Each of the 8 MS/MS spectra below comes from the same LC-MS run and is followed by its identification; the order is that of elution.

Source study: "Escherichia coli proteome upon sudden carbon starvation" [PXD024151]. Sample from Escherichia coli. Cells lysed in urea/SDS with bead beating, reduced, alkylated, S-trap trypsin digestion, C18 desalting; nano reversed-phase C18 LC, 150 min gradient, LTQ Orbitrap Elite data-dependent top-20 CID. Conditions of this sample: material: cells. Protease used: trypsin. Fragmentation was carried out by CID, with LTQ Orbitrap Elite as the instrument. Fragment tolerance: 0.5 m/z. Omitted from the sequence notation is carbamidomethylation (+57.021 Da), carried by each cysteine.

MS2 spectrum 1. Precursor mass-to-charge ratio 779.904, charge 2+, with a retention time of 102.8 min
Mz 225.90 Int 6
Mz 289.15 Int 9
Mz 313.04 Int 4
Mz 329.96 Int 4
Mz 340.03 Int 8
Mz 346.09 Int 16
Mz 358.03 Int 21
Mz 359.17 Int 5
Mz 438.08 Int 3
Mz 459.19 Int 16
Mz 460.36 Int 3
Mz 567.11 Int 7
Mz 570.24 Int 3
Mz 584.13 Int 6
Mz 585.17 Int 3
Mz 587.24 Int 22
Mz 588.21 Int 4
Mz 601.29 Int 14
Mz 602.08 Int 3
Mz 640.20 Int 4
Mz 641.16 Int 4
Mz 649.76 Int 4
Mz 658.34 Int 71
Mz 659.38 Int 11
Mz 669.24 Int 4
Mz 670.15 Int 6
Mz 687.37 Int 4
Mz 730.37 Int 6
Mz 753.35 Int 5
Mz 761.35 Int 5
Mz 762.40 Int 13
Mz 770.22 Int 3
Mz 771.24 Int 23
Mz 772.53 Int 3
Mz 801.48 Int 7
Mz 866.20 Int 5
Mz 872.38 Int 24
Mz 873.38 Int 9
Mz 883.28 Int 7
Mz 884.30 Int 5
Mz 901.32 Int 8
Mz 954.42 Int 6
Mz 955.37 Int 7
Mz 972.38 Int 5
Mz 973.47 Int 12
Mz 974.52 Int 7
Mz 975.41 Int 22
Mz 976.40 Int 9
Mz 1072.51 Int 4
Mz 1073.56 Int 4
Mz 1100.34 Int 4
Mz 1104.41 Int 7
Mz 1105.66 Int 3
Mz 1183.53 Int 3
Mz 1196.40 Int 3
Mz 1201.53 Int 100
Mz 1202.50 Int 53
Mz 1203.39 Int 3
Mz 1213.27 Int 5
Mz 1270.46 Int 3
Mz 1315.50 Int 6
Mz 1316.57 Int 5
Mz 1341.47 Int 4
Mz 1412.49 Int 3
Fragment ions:
289.15,y2 +NR
346.09,y3 +G
973.47,y8
1072.51,y9 +V
1201.53,y10 +E
601.29,y10²⁺
358.03,b3 +IIM
1270.46,b11
955.37,y8-H2O
1183.53,y10-H2O
1315.50,y11-NH3
459.19,a4
359.17,b3+i
974.52,y8+i
1202.50,y10+i
1316.57,y11-NH3+i
Possible identities:
1. IIMEVLEQQEGNR (highly likely)
Monoisotopic mass: 1557.7821 Da
Explained intensity: 42%
Residues the ladder does not order: I1-M3, L6-E10, N12-R13

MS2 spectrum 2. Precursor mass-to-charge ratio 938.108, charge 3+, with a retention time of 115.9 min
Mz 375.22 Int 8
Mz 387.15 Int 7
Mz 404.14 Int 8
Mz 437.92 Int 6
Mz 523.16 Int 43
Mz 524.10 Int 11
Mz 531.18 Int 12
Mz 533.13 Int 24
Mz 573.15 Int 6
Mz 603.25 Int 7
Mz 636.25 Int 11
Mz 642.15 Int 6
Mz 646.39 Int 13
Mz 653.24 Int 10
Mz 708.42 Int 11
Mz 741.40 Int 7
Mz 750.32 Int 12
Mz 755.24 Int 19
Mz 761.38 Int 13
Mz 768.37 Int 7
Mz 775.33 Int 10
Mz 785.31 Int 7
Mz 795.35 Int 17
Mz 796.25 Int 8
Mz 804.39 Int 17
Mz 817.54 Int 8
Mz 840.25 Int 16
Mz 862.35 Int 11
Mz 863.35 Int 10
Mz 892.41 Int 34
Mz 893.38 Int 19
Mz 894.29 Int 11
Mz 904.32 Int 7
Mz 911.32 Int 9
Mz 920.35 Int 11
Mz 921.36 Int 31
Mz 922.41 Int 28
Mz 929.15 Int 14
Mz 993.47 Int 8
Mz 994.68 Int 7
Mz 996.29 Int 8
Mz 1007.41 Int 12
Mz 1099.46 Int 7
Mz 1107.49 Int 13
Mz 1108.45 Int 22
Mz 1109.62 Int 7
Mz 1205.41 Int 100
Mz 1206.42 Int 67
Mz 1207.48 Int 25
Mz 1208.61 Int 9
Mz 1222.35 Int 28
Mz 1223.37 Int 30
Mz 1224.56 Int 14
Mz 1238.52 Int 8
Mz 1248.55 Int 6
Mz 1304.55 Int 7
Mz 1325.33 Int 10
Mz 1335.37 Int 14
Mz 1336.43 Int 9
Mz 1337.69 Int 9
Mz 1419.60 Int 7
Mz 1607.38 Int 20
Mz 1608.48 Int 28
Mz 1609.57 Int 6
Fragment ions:
375.22,y3 +LSR
531.18,y5 +GV
795.35,y7 +TY
892.41,y8 +P
1007.41,y9 +D
1108.45,y10 +T
1205.41,y11 +P
603.25,y11²⁺
1304.55,y12 +V
1419.60,y13 +D
1107.49,y20²⁺
1099.46,b11
755.24,b14²⁺ +M[Oxidation]FD
804.39,b15²⁺ +V
796.25,y7+i
893.38,y8+i
1109.62,y10+i
1206.42,y11+i
Possible identities:
1. GHAYVADNGDVM[Oxidation]FDVPTDPTYGVLSR (highly likely)
Monoisotopic mass: 2811.2810 Da
Explained intensity: 39%
Residues the ladder does not order: G1-A6, D7-V11, M12-F13, T20-Y21, G22-V23, L24-R26

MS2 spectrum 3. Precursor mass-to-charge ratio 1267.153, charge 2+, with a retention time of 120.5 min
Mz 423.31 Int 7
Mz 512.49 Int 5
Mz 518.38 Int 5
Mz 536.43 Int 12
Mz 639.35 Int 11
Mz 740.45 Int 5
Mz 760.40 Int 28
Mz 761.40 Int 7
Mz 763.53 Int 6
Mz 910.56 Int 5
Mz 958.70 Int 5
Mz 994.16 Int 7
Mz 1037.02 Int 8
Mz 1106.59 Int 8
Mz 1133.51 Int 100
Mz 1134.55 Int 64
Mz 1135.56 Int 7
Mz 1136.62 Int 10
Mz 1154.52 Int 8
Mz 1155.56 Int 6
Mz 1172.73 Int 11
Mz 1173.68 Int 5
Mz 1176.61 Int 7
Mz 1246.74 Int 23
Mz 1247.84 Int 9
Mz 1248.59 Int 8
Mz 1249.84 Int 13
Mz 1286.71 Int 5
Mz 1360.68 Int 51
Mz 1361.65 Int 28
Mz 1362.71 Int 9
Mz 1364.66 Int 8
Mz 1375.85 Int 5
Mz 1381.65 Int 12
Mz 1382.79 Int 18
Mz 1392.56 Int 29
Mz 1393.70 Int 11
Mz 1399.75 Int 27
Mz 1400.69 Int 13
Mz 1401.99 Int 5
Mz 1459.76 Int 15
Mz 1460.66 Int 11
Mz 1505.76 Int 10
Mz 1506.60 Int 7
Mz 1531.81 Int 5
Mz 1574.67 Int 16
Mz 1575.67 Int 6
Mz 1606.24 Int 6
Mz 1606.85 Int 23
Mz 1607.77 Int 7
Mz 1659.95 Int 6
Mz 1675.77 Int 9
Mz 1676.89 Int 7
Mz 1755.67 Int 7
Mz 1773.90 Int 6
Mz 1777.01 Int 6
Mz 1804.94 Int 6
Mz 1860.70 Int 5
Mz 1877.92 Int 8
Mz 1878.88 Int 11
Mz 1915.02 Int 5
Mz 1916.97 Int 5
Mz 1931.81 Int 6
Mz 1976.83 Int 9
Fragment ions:
423.31,y3 +FTR
536.43,y4 +L
763.53,y6 +QV
1176.61,y10
1392.56,y12 +DT
1505.76,y13 +I
1606.85,y14 +T
1777.01,y16 +GL
1877.92,y17 +T
1976.83,y18 +V
518.38,y4-H2O
639.35,b7-NH3
740.45,b8-NH3
910.56,b10-NH3
1393.70,y12+i
1506.60,y13+i
1607.77,y14+i
1878.88,y17+i
Possible identities:
1. QNASGVVTGLTIDTGNNQQVLFTR (highly likely)
2. IELSSAQQTDVNLPYITADATGPK via the M+1 peak (less likely)
More than one sequence is compatible with the scan.
Monoisotopic mass: 2532.2932 Da
Explained intensity: 22%
Residues the ladder does not order: Q1-V6, G9-L10, D13-T14, G15-Q18, Q19-V20, F22-R24

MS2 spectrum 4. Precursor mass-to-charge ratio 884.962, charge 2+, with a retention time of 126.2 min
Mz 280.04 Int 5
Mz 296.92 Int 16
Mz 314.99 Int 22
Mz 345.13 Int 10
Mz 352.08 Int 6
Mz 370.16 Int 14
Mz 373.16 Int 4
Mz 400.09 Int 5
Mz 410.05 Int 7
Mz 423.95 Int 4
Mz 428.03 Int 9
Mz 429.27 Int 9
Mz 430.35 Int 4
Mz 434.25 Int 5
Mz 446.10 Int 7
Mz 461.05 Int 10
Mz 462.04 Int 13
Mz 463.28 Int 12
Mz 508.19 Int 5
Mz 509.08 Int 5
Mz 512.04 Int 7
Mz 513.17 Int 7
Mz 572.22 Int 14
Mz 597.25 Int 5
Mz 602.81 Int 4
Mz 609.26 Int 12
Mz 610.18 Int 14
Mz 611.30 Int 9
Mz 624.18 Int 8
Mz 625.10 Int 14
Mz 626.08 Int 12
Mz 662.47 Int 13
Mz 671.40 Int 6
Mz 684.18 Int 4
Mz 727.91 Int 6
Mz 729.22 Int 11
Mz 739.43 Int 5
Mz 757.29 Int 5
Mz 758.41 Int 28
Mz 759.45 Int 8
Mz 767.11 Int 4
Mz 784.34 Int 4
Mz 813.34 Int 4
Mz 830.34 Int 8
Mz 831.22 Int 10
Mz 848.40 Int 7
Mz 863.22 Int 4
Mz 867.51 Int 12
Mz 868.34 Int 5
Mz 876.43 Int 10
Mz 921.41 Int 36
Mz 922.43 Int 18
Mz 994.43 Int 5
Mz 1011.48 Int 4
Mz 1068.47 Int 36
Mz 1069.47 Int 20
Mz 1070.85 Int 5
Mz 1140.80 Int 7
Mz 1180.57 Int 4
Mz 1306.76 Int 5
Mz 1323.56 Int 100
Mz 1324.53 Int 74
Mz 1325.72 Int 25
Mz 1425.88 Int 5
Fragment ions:
345.13,y3 +VAR
572.22,y5 +NL
671.40,y6 +V
758.41,y7 +S
921.41,y8 +Y
461.05,y8²⁺
1068.47,y9 +F
1323.56,y12 +PSA
662.47,y12²⁺
727.91,y13²⁺ +M
314.99,b3 +LNS
446.10,b4 +M
848.40,b8
1011.48,b9 +Y
296.92,b3-H2O
428.03,b4-H2O
684.18,b7-NH3
830.34,b8-H2O
831.22,b8-NH3
994.43,b9-NH3
1180.57,b11-NH3
759.45,y7+i
922.43,y8+i
1069.47,y9+i
1324.53,y12+i
Possible identities:
1. LNSMPSAFYSVNLVAR (almost certain)
Monoisotopic mass: 1767.8978 Da
Explained intensity: 61%
Residues the ladder does not order: L1-S3, P5-A7, N12-L13, V14-R16

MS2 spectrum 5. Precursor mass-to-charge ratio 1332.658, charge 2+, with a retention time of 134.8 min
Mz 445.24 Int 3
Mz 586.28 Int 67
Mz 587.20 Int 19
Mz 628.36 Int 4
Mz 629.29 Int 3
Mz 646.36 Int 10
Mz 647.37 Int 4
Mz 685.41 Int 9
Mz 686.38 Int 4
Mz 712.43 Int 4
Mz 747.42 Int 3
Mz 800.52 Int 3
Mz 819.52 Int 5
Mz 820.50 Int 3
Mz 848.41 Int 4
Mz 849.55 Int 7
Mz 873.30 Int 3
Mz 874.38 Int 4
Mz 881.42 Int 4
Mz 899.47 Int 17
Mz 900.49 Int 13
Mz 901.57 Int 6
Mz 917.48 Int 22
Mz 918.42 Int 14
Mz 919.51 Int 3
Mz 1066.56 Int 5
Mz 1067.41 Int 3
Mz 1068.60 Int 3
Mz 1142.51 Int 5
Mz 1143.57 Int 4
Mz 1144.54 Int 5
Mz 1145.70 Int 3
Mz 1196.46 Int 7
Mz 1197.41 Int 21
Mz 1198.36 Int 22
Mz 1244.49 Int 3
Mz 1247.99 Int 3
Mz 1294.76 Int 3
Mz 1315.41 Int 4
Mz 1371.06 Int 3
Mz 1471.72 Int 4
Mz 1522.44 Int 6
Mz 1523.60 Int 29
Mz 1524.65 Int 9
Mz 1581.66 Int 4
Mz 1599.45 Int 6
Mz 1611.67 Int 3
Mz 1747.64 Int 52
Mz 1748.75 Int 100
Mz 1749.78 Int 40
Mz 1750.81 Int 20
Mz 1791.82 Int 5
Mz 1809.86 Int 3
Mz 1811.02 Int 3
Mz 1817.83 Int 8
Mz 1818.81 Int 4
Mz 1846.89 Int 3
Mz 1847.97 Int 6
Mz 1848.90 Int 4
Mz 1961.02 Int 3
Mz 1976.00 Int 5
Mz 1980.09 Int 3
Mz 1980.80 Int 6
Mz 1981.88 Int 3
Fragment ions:
586.28,y4
685.41,y5 +V
848.41,y6 +Y
1066.56,y8 +SM
1294.76,y10 +VE
1747.64,y14
874.38,y14²⁺
1846.89,y15 +V
1197.41,y20²⁺
917.48,b9
1142.51,b11 +PQ
1980.09,b18
800.52,b8-H2O
899.47,b9-H2O
1581.66,b15-NH3
587.20,y4+i
686.38,y5+i
918.42,b9+i
1067.41,y8+i
1143.57,b11+i
Possible identities:
1. AVTPGTYQVPQPMVESMYVPQWR (highly likely)
Monoisotopic mass: 2663.2876 Da
Explained intensity: 40%
Residues the ladder does not order: A1-T3, P4-Q8, P10-Q11, P12-M13, V14-E15, S16-M17, P20-R23

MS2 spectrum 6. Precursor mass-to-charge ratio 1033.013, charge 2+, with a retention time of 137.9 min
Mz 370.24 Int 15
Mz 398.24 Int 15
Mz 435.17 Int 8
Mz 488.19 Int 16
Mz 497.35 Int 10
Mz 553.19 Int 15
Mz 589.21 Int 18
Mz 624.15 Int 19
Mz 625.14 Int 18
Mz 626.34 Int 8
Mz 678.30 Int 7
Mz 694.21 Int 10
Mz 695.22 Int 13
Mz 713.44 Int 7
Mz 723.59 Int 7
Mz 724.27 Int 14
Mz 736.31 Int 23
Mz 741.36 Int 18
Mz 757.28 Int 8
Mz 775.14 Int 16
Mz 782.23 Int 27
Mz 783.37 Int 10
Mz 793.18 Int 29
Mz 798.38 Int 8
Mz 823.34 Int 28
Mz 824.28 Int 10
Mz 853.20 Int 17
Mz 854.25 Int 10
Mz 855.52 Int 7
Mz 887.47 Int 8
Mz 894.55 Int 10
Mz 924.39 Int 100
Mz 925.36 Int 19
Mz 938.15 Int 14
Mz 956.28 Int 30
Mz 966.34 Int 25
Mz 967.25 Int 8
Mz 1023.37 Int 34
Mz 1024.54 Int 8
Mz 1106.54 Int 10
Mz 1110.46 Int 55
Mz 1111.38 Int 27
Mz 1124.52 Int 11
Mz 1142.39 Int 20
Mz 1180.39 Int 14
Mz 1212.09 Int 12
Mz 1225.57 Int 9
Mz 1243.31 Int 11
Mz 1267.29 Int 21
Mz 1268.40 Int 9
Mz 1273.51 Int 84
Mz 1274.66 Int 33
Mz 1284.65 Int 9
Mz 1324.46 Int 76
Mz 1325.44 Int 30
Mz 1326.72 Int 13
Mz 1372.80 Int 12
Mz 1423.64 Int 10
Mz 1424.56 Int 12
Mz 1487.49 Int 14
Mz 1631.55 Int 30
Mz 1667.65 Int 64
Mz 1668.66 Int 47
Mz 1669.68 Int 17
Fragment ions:
553.19,y4
624.15,y5 +A
695.22,y6 +A
782.23,y7 +S
853.20,y8 +A
966.34,y9 +L
1180.39,y11 +DV
1324.46,y13 +GS
1667.65,y16 +PFV
398.24,b4
741.36,b7 +PFV
798.38,b8 +G
678.30,y6-NH3
724.27,b7-NH3
1424.56,b15-NH3
370.24,a4
713.44,a7
1423.64,y14 or b15-H2O
783.37,y7+i
854.25,y8+i
967.25,y9+i
1325.44,y13+i
1668.66,y16+i
Possible identities:
1. VANLPFVGSDVLASAACMDK (almost certain)
Monoisotopic mass: 2064.0020 Da
Explained intensity: 37%
Residues the ladder does not order: V1-L4, P5-V7, D10-V11, C17-K20

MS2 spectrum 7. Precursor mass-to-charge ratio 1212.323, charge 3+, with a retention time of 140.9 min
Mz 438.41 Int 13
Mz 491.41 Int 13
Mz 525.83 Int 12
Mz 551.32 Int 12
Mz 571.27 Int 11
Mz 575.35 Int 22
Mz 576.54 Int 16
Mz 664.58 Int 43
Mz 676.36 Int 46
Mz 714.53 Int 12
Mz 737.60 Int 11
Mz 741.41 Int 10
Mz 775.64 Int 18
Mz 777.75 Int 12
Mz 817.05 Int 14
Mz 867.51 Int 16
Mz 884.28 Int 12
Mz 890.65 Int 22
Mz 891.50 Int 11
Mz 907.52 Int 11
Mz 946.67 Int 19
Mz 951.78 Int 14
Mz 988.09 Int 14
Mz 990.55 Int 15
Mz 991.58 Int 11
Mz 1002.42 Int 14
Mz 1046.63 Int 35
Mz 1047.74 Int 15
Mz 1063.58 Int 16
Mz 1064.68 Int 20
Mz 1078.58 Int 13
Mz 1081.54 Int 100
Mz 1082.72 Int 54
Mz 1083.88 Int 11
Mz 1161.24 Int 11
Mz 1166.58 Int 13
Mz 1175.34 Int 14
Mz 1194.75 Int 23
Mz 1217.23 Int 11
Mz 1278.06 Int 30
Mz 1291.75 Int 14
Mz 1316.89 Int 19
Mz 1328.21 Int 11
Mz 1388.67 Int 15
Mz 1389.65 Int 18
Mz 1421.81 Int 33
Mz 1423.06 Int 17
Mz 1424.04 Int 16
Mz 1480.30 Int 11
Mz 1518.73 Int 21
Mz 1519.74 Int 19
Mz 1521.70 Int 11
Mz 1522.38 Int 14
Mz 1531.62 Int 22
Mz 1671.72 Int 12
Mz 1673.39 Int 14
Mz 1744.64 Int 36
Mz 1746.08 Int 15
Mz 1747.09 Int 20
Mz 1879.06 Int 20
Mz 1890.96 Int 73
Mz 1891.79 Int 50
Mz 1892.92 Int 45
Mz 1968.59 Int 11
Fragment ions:
575.35,y5
676.36,y6 +T
775.64,y7 +V
890.65,y8 +D
1046.63,y10 +GV
1388.67,y14
1890.96,y18
1002.42,y19²⁺ +I
1278.06,y24²⁺
1081.54,b10
1421.81,b13 +PEN
1518.73,b14 +P
1480.30,b28²⁺
438.41,b4-H2O
1063.58,b10-H2O
1064.68,b10-NH3
891.50,y8+i
1047.74,y10+i
1082.72,b10+i
1519.74,b14+i
1891.79,y18+i
Possible identities:
1. ITLQNGKLNVPENPIIPYIEGDGIGVDVTPAM[Oxidation]LK (highly likely)
Monoisotopic mass: 3633.9328 Da
Explained intensity: 48%
Residues the ladder does not order: I1-V10, P11-N13, P17-E20, G21-I24, G25-V26, P30-K34

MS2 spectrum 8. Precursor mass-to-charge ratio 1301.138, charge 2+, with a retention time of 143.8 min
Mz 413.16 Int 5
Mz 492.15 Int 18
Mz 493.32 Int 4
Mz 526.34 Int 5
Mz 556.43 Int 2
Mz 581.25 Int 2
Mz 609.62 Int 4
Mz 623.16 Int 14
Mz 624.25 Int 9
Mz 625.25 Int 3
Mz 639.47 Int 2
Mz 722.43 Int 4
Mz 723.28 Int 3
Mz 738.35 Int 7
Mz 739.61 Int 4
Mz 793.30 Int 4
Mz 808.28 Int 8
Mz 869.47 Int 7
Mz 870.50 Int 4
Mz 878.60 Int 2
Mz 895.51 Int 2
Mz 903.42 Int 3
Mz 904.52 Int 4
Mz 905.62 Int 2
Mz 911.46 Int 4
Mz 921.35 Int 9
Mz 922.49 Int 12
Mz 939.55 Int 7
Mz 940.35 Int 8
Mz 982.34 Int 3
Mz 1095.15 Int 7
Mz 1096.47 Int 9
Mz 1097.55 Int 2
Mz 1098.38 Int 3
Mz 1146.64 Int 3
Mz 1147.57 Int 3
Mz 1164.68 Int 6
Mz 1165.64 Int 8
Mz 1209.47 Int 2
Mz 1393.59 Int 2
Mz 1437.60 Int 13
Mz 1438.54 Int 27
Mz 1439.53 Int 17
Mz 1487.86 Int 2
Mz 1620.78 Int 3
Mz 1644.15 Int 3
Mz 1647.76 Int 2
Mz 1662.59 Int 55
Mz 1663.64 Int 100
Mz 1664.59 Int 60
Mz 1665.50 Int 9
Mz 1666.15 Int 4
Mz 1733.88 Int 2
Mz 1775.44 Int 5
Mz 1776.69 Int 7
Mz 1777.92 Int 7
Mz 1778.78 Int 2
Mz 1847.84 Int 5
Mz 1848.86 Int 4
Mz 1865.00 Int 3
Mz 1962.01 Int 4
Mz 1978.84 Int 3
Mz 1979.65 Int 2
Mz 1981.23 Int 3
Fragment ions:
492.15,y4
869.47,y7 +MDM
982.34,y8 +L
1096.47,y9 +N
1209.47,y10 +L
1437.60,y12 +PM
1662.59,y14 +PQ
939.55,b9
1164.68,b11 +PQ
1978.84,b18
808.28,b8-H2O
921.35,b9-H2O
922.49,b9-NH3
1146.64,b11-H2O
1147.57,b11-NH3
1487.86,b14-H2O
911.46,a9
623.16,y5 or b6-NH3
870.50,y7+i
1097.55,y9+i
1979.65,b18+i
Possible identities:
1. AQTLPEDALPQPMLNLMDMPGYR (almost certain)
Monoisotopic mass: 2600.2437 Da
Explained intensity: 34%
Residues the ladder does not order: A1-L9, P10-Q11, P12-M13, M17-D18, P20-R23